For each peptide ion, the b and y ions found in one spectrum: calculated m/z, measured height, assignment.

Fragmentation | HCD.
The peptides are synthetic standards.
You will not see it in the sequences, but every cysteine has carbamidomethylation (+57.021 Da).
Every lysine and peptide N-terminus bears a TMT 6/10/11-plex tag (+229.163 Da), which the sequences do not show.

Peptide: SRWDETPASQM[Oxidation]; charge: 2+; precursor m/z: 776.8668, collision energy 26
166.053; 0.24 = y1
294.112; 0.11 = y2
381.144; 0.16 = y3
473.303; 0.03 = b2
502.754; 0.05 = b6^2+
549.234; 0.64 = y5
586.799; 0.18 = b8^2+
630.315; 0.21 = b9^2+
650.281; 0.16 = y6
694.344; 1.00 = b10^2+
774.410; 0.60 = b4
779.324; 0.14 = y7
903.452; 0.25 = b5
1004.500; 0.59 = b6
1172.590; 0.43 = b8
1259.622; 0.31 = b9
1387.680; 0.24 = b10

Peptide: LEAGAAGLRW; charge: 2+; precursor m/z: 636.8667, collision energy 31
205.097; 0.12 = y1
343.254; 0.44 = b1
361.198; 0.05 = y2
472.297; 0.55 = b2
474.282; 0.02 = y3
531.304; 0.08 = y4
534.822; 1.00 = b9^2+
543.334; 0.41 = b3
600.355; 0.20 = b4
602.341; 0.10 = y5
671.393; 0.47 = b5
673.378; 0.07 = y6
730.399; 0.29 = y7
742.430; 0.41 = b6
799.451; 0.76 = b7
801.437; 0.72 = y8
912.535; 0.39 = b8
930.479; 0.85 = y9

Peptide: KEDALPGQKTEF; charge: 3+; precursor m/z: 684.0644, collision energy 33
166.086; 0.02 = y1
294.218; 0.02 = b1^2+
358.739; 0.07 = b2^2+
416.252; 1.00 = b3^2+
451.771; 0.54 = b4^2+
508.313; 0.75 = b5^2+
518.287; 0.34 = y7^2+
556.839; 0.04 = b6^2+
574.829; 0.02 = y8^2+
585.350; 0.04 = b7^2+
587.428; 0.02 = b1
649.379; 0.04 = b8^2+
753.434; 0.08 = y4
828.008; 0.02 = b9^2+
831.498; 0.10 = b3
881.493; 0.04 = y5
902.535; 0.12 = b4
938.514; 0.13 = y6
1015.619; 0.18 = b5
1035.567; 0.46 = y7
1148.651; 0.02 = y8
1219.688; 0.06 = y9

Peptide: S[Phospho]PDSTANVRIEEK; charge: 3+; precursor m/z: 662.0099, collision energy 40
376.276; 1.00 = y1
397.169; 0.67 = b1
452.277; 0.07 = y5^2+
501.811; 0.10 = y6^2+
505.318; 0.53 = y2
594.351; 0.15 = y8^2+
609.248; 0.25 = b3
634.361; 0.56 = y3
644.875; 0.11 = y9^2+
688.391; 0.80 = y10^2+
745.904; 0.18 = y11^2+
747.445; 0.50 = y4
794.431; 0.64 = y12^2+

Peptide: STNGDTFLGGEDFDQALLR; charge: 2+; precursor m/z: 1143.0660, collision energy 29
175.119; 0.32 = y1
288.203; 0.06 = y2
317.202; 0.12 = b1
401.287; 0.04 = y3
418.250; 0.07 = b2
472.324; 0.06 = y4
532.293; 0.13 = b3
589.314; 0.09 = b4
600.383; 1.00 = y5
704.341; 0.82 = b5
715.410; 0.05 = y6
805.389; 0.18 = b6
862.478; 0.51 = y7
934.445; 0.05 = y17^2+
952.457; 0.26 = b7
977.505; 0.12 = y8
1065.541; 0.37 = b8
1106.548; 0.04 = y9
1122.563; 0.22 = b9
1163.569; 0.10 = y10
1220.591; 0.33 = y11
1308.627; 0.09 = b11
1333.675; 0.18 = y12
1423.654; 0.29 = b12
1480.743; 0.08 = y13
1570.722; 0.04 = b13
1581.791; 0.37 = y14
1685.749; 0.30 = b14
1753.839; 0.07 = y16
1813.808; 0.05 = b15

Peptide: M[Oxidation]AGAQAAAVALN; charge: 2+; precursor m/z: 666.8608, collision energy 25
133.061; 0.60 = y1
246.145; 0.80 = y2
317.182; 0.50 = y3
416.250; 0.20 = y4
704.360; 0.20 = b5
775.397; 0.20 = b6
846.434; 0.40 = b7
917.471; 1.00 = b8
1016.540; 0.70 = b9
1087.577; 0.50 = b10

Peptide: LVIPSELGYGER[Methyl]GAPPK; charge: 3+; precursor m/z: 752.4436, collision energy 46
237.168; 0.01 = y2^2+
285.694; 0.03 = y3^2+
343.254; 1.00 = b1
376.276; 0.38 = y1
434.782; 0.02 = y6^2+
442.323; 0.76 = b2
473.328; 0.27 = y2
555.407; 0.32 = b3
570.381; 0.37 = y3
641.418; 0.03 = y4
694.398; 0.02 = y11^2+
698.440; 0.05 = y5
739.492; 0.02 = b5
850.962; 0.05 = y14^2+
868.557; 0.06 = y6
1038.640; 0.02 = b8
1700.917; 0.02 = y14

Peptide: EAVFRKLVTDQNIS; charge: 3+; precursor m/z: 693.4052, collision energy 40
106.050; 0.04 = y1
219.134; 0.16 = y2
359.213; 0.32 = b1
416.748; 0.08 = b5^2+
430.250; 0.28 = b2
529.318; 0.36 = b3
595.377; 0.08 = b6^2+
651.919; 0.12 = b7^2+
676.387; 0.08 = b4
701.453; 0.12 = b8^2+
809.490; 1.00 = b10^2+
832.488; 0.04 = b5
873.519; 0.28 = b11^2+
930.541; 0.52 = b12^2+

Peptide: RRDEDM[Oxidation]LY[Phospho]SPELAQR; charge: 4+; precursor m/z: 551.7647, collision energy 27
175.119; 0.06 = y1
187.611; 0.02 = y3^2+
244.153; 0.12 = y4^2+
303.178; 0.16 = y2
329.203; 0.02 = b3^2+
350.173; 0.09 = b6^3+
357.201; 0.77 = y6^2+
374.215; 0.64 = y3
387.868; 0.38 = b7^3+
400.717; 0.10 = y7^2+
451.238; 0.11 = b5^2+
468.878; 1.00 = b8^3+
487.299; 0.76 = y4
497.888; 0.48 = b9^3+
524.756; 0.10 = b6^2+
530.239; 0.08 = b10^3+
573.253; 0.17 = b11^3+
578.774; 0.02 = y9^2+
581.298; 0.34 = b7^2+
610.948; 0.03 = b12^3+
616.341; 0.24 = y5
702.813; 0.45 = b8^2+
713.394; 0.55 = y6
746.329; 0.94 = b9^2+
800.426; 0.18 = y7
859.376; 0.54 = b11^2+
901.469; 0.01 = b5
915.918; 0.04 = b12^2+
1043.456; 0.02 = y8

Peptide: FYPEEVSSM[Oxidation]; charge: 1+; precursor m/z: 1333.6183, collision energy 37
166.053; 0.02 = y1
253.085; 0.02 = y2
340.117; 0.01 = y3
377.239; 1.00 = b1
540.302; 0.78 = b2
637.355; 0.03 = b3
766.397; 0.25 = b4
895.440; 0.43 = b5
994.508; 0.12 = b6
1081.540; 0.05 = b7

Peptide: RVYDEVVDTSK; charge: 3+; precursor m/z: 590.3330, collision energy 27
282.681; 0.03 = y3^2+
324.705; 0.02 = b3^2+
340.195; 0.01 = y4^2+
376.276; 0.16 = y1
382.219; 0.49 = b4^2+
446.740; 0.29 = b5^2+
463.308; 0.29 = y2
496.274; 0.42 = b6^2+
545.808; 0.59 = b7^2+
564.355; 0.47 = y3
603.322; 1.00 = b8^2+
653.846; 0.16 = b9^2+
679.382; 0.49 = y4
697.362; 0.02 = b10^2+
763.430; 0.02 = b4
778.451; 0.17 = y5
877.519; 0.06 = y6
892.473; 0.04 = b5
991.541; 0.07 = b6
1006.562; 0.13 = y7
1090.609; 0.03 = b7

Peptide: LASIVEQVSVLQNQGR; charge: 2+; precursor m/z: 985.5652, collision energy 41
175.119; 0.22 = y1
232.140; 0.10 = y2
343.254; 0.79 = b1
360.199; 0.10 = y3
414.291; 0.61 = b2
474.242; 0.11 = y4
501.323; 1.00 = b3
602.300; 0.10 = y5
614.407; 0.53 = b4
713.476; 0.42 = b5
715.385; 0.12 = y6
814.453; 0.07 = y7
842.518; 0.30 = b6
901.485; 0.17 = y8
970.577; 0.23 = b7
1000.553; 0.10 = y9
1069.646; 0.08 = b8
1128.612; 0.16 = y10
1156.677; 0.05 = b9
1257.655; 0.15 = y11
1356.723; 0.15 = y12
1469.807; 0.04 = y13
1556.839; 0.08 = y14
1627.876; 0.08 = y15
1796.011; 0.02 = b15

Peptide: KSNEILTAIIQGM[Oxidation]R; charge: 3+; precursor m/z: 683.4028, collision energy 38
175.119; 0.15 = y1
294.218; 0.05 = b1^2+
337.734; 0.03 = b2^2+
379.176; 0.02 = y3
394.755; 0.12 = b3^2+
459.276; 1.00 = b4^2+
507.234; 0.03 = y4
515.818; 0.55 = b5^2+
572.361; 0.36 = b6^2+
587.428; 0.02 = b1
620.318; 0.04 = y5
622.884; 0.30 = b7^2+
658.403; 0.45 = b8^2+
714.945; 0.18 = b9^2+
733.403; 0.03 = y6
771.487; 0.04 = b10^2+
788.503; 0.01 = b3
804.440; 0.02 = y7
835.516; 0.01 = b11^2+
905.487; 0.06 = y8
917.546; 0.05 = b4
937.545; 0.01 = b13^2+
1018.571; 0.02 = y9
1030.630; 0.03 = b5
1143.714; 0.02 = b6
1315.799; 0.02 = b8

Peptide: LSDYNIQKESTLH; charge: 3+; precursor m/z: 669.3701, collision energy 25
156.077; 1.00 = y1
269.161; 0.20 = y2
343.254; 0.04 = b1
370.208; 0.05 = y3
457.241; 0.09 = y4
472.274; 0.02 = y6^2+
536.303; 0.06 = y7^2+
545.313; 0.19 = b3
586.283; 0.06 = y5
592.845; 0.04 = y8^2+
649.867; 0.01 = y9^2+
708.377; 0.05 = b4
710.914; 0.18 = b8^2+
731.399; 0.17 = y10^2+
775.435; 0.18 = b9^2+
788.912; 0.01 = y11^2+
818.951; 0.13 = b10^2+
822.419; 0.17 = b5
832.428; 0.03 = y12^2+
869.475; 0.45 = b11^2+
926.017; 0.80 = b12^2+
935.504; 0.06 = b6
943.541; 0.05 = y6
1071.600; 0.04 = y7